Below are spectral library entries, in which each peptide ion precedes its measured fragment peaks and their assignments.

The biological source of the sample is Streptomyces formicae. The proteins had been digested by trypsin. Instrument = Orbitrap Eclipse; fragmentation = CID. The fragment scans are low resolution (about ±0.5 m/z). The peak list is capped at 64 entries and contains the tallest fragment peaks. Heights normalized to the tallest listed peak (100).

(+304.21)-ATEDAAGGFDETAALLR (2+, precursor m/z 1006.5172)
1291.7|100 y13, 721.4|75 b4, 1239.6|48 b10, 773.5|41 y7, 885.4|40, 1854.9|36
1149.6|32 y11, 1636.8|30 y16, 1406.7|26 y14, 1220.7|24 y12, 1851.9|23, 863.4|20 b6
1853.8|18, 1855.9|18, 1292.7|17 y13+i, 1858.0|17, 1368.7|16 b11, 1856.9|16
792.4|14 b5, 1852.9|14, 988.5|13, 644.4|12 y6, 1837.9|12 b16, 606.3|12 b3
1535.6|11 y15, 774.4|10, 1782.8|10, 1221.6|9 y12+i, 376.2|9 b1, 1124.5|9 b9
1707.9|9, 1092.6|9 y10, 997.5|9 p-H2O(2+), 888.5|8 y8, 984.5|8, 477.3|7 b2
1611.7|7 b14, 1432.2|7, 1540.6|6 b13, 1150.7|6, 859.4|6, 985.4|6
744.4|6, 1850.8|6, 945.8|6, 920.5|5 b7, 1035.5|5 y9, 1637.7|5 y16+i
1240.5|5 b10+i, 1724.8|5 b15, 761.8|5, 687.5|5, 1407.8|4 y14+i, 720.4|4
790.5|4, 946.4|4, 977.4|3 b8, 1469.7|3 b12, 989.4|3, 1856.4|3
1859.0|3, 886.1|3, 977.8|3, 1150.1|3
ID confidence: almost certain

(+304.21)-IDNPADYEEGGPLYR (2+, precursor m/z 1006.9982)
1480.7|100 y13, 1083.5|98 y9, 930.4|67 b6, 533.4|57 b2, 1366.7|50 y12, 1855.8|31
1595.7|31 y14, 662.4|26 y6, 1858.9|26, 1351.6|24 b9, 1856.8|23, 1402.3|21
1852.8|19, 1108.9|18, 647.4|18 b3, 1481.7|16 y13+i, 1222.7|15 b8, 791.4|15 y7
1198.5|14 y10, 1853.9|13, 1287.1|12, 1084.6|11 y9+i, 1465.7|11 b11, 1109.5|11
980.3|10, 1857.9|10, 1343.1|10, 1367.7|10, 418.3|9 b1, 1058.5|9
920.5|8 y8, 815.6|8 b5, 1252.0|8, 1783.8|8, 1287.6|8, 1093.6|7 b7
1059.0|7, 1596.7|7 y14+i, 1463.5|7, 1194.6|7 a8, 1675.9|6 b13, 1269.6|6 y11
935.1|6, 1194.1|6, 1854.7|5, 930.9|5, 1352.3|5, 929.5|5
1838.8|5 b14, 1049.9|5, 1065.4|5, 1367.3|5, 903.3|5, 1158.6|5
605.4|5 y5, 988.7|5, 1252.7|5 y11-NH3, 1251.5|5 y11-H2O, 802.3|4, 935.6|4
1839.4|4, 764.4|4, 662.1|4, 974.7|4
ID confidence: almost certain

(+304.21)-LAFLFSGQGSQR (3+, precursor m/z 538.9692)
749.5|100 b4, 492.9|93, 448.8|87, 527.4|86, 492.2|84 b6(2+), 449.3|83
447.2|75 y4, 632.3|73 y6, 719.4|68 y7, 750.5|67, 636.4|58 b3, 512.4|47
433.7|46 y8(2+), 720.4|45, 521.2|42 b7(2+), 633.3|41, 533.2|39 p-H2O(3+), 575.4|38 y5
613.8|37 b9(2+), 375.2|33, 511.8|32, 637.4|32 b3+i, 434.2|32, 360.2|31 y7(2+)
896.6|26 b5, 897.6|26, 375.8|26, 866.5|25 y8, 448.2|25 y4+i, 478.9|24
390.2|24 y3, 490.2|23 y9(2+), 576.4|23, 424.7|21, 425.2|20, 613.3|19
867.5|19, 449.8|18, 721.3|14, 614.4|14, 657.4|13, 849.4|13 y8-NH3
530.4|12, 489.4|12 b2, 360.7|12, 490.8|12, 273.2|11, 481.8|11
483.8|11, 751.6|11, 351.7|11, 585.3|11 b8(2+), 848.5|10, 303.2|10 y2
702.4|9 y7-NH3, 656.8|9 b10(2+), 434.8|8, 420.2|8, 712.3|7, 478.3|7
511.2|7, 615.2|7, 391.2|7 y3+i, 701.4|7 y7-H2O
ID confidence: almost certain

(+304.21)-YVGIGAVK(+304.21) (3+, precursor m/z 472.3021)
451.3|100 y1, 463.2|98, 455.2|95, 454.3|94, 433.3|90 b6(2+) or y1-H2O, 397.7|46 b5(2+)
482.8|32 b7(2+), 550.4|32 y2, 433.8|29, 175.1|27, 865.5|22 b6, 442.2|15
762.4|15, 412.2|15, 280.1|13, 381.7|12, 483.3|11, 298.1|10
275.7|10 y2(2+), 339.7|9 y4(2+), 424.3|9 b6-H2O(2+), 288.2|8, 398.3|8, 436.2|8
737.5|8 b4, 452.2|8 y1+i, 866.5|8 b6+i, 315.2|7, 357.2|7, 794.5|7 b5
271.1|7, 463.9|7, 228.1|6, 437.1|6, 185.0|6, 450.3|6
182.0|6, 466.2|6, 340.2|5, 358.1|4, 551.3|4 y2+i, 369.1|4
375.1|4, 311.2|4, 432.8|4, 452.5|4, 678.4|3 y4, 604.4|3 y3-NH3
158.0|3, 420.2|3, 157.1|3, 624.4|3 b3, 167.1|3, 661.4|2
255.1|2, 738.4|2 b4+i, 276.2|2, 621.4|2 y3, 369.6|2, 570.7|2
201.2|2, 394.3|2, 795.5|2 b5+i, 165.0|2
ID confidence: almost certain

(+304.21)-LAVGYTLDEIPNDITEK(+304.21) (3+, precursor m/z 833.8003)
1120.6|100 y7, 560.8|75 y7(2+) or b8-H2O(2+), 1379.8|54 b10, 807.6|39, 690.3|37 b10(2+), 961.1|37
681.4|37 y3, 798.8|36, 961.5|35, 1121.6|32 y7+i, 690.8|28, 773.4|28
1172.6|26, 451.3|25 y1, 633.9|24 b9(2+), 1380.7|24 b10+i, 799.3|23, 798.3|21
803.8|21, 579.3|20, 808.5|19, 960.5|17 b15(2+), 821.9|17, 784.3|17
825.0|17, 1172.1|16, 919.8|16, 797.6|16, 909.8|15, 1163.6|14
910.5|14 b14(2+), 1022.6|14 b7, 813.2|14, 931.7|13, 682.3|13 y3+i, 1173.0|13
1266.7|13 b9, 776.1|12, 732.6|12, 569.3|12 b8(2+), 784.9|12, 819.4|12
793.3|12, 803.3|12, 816.0|12, 1119.9|12, 1170.1|12, 991.2|11
1025.0|11 b16(2+), 580.3|11 y2, 932.1|11, 564.5|11, 822.2|11, 815.6|11
1016.0|11 b16-H2O(2+), 796.3|10 b12(2+) or y11(2+), 1022.9|10, 502.9|10, 777.2|10, 812.3|10
962.0|10, 652.3|10, 991.8|10, 772.9|10
ID confidence: almost certain